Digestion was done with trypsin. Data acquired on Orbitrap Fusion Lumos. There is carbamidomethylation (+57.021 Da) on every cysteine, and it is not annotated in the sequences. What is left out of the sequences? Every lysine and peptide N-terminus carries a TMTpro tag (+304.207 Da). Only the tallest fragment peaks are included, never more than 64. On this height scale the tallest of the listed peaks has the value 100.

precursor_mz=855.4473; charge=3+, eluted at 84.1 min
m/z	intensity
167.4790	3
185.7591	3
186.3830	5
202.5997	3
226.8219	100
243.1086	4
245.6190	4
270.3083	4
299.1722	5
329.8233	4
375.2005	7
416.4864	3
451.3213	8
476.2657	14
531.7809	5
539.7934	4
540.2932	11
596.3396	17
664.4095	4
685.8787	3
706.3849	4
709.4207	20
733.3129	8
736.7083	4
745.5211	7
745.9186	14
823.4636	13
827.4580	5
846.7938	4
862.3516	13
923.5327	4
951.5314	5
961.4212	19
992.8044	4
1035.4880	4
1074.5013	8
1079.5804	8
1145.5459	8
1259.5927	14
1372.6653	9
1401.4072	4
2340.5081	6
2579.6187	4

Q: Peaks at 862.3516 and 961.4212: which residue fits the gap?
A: With a residue mass of 99.0684, valine (V) matches the gap of 99.0696.

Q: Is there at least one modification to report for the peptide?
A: No reportable modification.

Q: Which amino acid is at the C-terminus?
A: Arginine (R)

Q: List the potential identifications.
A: YQINQQLLNALVEQDDAER
P(correct): 0.99

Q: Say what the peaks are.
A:
245.6190: y4^2
299.1722: int(LNA)
375.2005: y3
596.3396: b2
709.4207: b3
733.3129: y6
823.4636: b4
862.3516: y7
923.5327: a5
951.5314: b5
961.4212: y8
1074.5013: y9
1079.5804: b6
1145.5459: y10
1259.5927: y11
1372.6653: y12

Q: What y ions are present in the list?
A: y3, y4, y6, y7, y8, y9, y10, y11 and y12.

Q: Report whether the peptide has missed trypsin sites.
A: There are none.